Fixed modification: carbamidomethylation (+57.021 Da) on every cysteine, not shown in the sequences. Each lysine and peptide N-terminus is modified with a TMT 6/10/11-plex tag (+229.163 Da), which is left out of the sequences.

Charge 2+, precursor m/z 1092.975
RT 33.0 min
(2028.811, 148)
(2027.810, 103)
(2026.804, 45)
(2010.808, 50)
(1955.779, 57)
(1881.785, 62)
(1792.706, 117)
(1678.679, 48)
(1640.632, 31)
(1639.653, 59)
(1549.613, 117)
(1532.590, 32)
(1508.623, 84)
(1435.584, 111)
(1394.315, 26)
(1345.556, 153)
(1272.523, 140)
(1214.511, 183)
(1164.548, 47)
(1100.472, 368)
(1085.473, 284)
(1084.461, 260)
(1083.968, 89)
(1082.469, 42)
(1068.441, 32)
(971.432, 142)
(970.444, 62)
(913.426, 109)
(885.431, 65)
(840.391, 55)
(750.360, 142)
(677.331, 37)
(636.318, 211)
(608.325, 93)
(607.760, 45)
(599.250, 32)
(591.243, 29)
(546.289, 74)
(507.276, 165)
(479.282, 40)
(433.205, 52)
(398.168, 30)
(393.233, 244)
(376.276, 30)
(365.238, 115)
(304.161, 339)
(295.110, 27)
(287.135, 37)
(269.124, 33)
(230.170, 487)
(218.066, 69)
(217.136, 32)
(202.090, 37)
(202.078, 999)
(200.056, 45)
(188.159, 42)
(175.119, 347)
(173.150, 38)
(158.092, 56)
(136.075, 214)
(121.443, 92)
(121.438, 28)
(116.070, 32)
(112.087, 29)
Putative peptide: YNENYGDEMYMIEER 99%
Molecular formula: C91[13C]4H138N21[15N]O33S2
Intensity explained: 70%
Backbone bonds with an ion: 14 of 14
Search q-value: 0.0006
Measured neutral mass: 2183.935 Da
Annotation: y(1) (175.119), y(2) (304.161), y(3) (433.205), y(4) (546.289), y(5) (677.331), y(6) (840.391), y(7) (971.432), y(8) (1100.472), y(10) (1272.523), y(11) (1435.584), y(13) (1678.679), y(14) (1792.706), b(1) (393.233), b(2) (507.276), b(3) (636.318), b(4) (750.360), b(5) (913.426), b(6) (970.444), b(7) (1085.473), b(8) (1214.511), b(9) (1345.556), b(10) (1508.623), b(11) (1639.653), b(13) (1881.785), y(1)-NH3 (158.092), y(2)-NH3 (287.135), y(8)-H2O (1082.469), y(9)-H2O++ (599.250), y(12)-NH3 (1532.590), b(7)-NH3 (1068.441), a(1) (365.238), a(2) (479.282), a(3) (608.325), a(5) (885.431), parent-H2O++ (1083.968), parent-NH3++ (1084.461), internal MY (295.110), imm. R-NH3 (112.087), imm. Y (136.075), intact tag (230.170)

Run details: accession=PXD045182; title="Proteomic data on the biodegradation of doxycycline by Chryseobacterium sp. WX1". The sample was taken from Chryseobacterium sp. P567. The sample: strain: WX1; material: cells; time: 24 h; medium: doxycycline degradation medium. The peptides come from proteins digested with trypsin. The mass spectrometer used was Orbitrap Exploris 480, with HCD as the fragmentation method.